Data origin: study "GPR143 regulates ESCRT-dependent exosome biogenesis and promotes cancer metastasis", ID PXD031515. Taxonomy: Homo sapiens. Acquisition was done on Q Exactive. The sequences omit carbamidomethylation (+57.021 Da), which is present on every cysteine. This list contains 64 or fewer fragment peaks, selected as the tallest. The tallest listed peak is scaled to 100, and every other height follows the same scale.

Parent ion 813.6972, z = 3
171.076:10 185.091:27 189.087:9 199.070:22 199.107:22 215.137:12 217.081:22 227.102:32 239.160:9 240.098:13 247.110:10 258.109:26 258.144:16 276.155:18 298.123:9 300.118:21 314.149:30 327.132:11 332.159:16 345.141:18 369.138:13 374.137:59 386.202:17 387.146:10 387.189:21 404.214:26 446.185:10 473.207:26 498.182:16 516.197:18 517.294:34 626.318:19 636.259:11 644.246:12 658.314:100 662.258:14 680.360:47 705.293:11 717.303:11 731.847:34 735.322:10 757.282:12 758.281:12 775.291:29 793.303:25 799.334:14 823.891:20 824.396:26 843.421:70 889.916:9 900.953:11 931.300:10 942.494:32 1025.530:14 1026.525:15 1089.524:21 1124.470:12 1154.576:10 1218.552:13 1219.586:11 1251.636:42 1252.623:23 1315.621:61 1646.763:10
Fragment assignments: 185.091 int PS, 189.087 a2, 199.070 b2-H2O, 199.107 int PE-CO, 217.081 b2, 227.102 int PE, 240.098 int EQ-H2O, 247.110 int M[+15.9949]V, 258.109 int EQ, 258.144 y2-H2O, 276.155 y2, 300.118 b3-H2O, 314.149 int PSF-H2O, 327.132 int YY, 332.159 int PSF, 345.141 int SEQ, 374.137 int PEM[+15.9949], 386.202 y3-H2O, 387.146 b4-H2O, 387.189 y3-NH3, 404.214 y3, 446.185 int TSEQ, 473.207 int PEM[+15.9949]V, 516.197 b5-H2O, 517.294 y4, 626.318 y10-CH4SO^2+, 636.259 int PEM[+15.9949]VY, 644.246 b6-H2O, 658.314 y10^2+, 662.258 b6, 680.360 y5, 705.293 int PSFPEM[+15.9949], 731.847 y11^2+, 775.291 b7-H2O, 793.303 b7, 799.334 int PEM[+15.9949]VYY, 823.891 y13^2+, 824.396 y13^2+ 13C, 843.421 y6, 942.494 y7, 1025.530 y8-CH4SO, 1026.525 y8-CH4SO 13C, 1089.524 y8, 1124.470 b10, 1154.576 y9-CH4SO, 1218.552 y9, 1251.636 y10-CH4SO, 1252.623 y10-CH4SO 13C, 1315.621 y10, 1646.763 y13
Possible peptides:
- ESTSEQMPSFPEM[+15.9949]VYYIQEK - secure
Mods: oxidation on M13
Molecular formula: C107H159N23O38S2
Calculated monoisotopic mass: 2438.0658 Da
Precursor mass error: +1.6 ppm
Matched intensity: 89%
Source protein: Proteasome adapter and scaffold protein ECM29 (ECPAS, Q5VYK3)
Location: 548-567
Protein's organism: Homo sapiens